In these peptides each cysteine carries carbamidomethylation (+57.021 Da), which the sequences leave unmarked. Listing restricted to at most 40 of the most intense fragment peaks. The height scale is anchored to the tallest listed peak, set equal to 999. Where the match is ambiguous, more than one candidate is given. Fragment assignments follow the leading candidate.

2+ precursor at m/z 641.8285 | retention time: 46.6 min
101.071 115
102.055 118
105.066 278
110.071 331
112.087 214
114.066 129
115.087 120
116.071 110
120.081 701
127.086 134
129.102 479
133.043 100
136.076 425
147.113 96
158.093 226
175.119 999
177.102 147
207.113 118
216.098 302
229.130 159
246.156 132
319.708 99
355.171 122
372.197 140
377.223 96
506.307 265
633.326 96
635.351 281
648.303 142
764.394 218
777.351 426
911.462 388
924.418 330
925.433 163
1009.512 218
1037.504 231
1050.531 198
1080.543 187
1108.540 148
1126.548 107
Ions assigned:
mz,ion
175.119,y1
246.156,y2
506.307,y4
635.351,y5
764.394,y6
911.462,y7
216.098,b2
372.197,b3
648.303,b5
777.351,b6
924.418,b7
1037.504,b8
1108.540,b9
158.093,y1-NH3
229.130,y2-NH3
1050.531,y8-NH3
355.171,b3-NH3
1009.512,a8
1080.543,a9
101.071,immonium Q
102.055,immonium E
112.087,immonium R-NH3
120.081,immonium F
Peptide matches:
1. SQRFEEFLAR, 0.99
Formula: C57H87N17O17 | Precursor mass error: -3.2 ppm | Cleavages seen: 8 of 9 | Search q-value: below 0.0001 | Organism: Dreissena polymorpha | Order not fixed by the main ion series: S1-Q2

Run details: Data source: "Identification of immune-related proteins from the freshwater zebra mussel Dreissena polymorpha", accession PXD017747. Sample organism: Dreissena polymorpha. Proteins were cut into peptides with trypsin. The mass spectrometer used for acquisition was Q Exactive HF.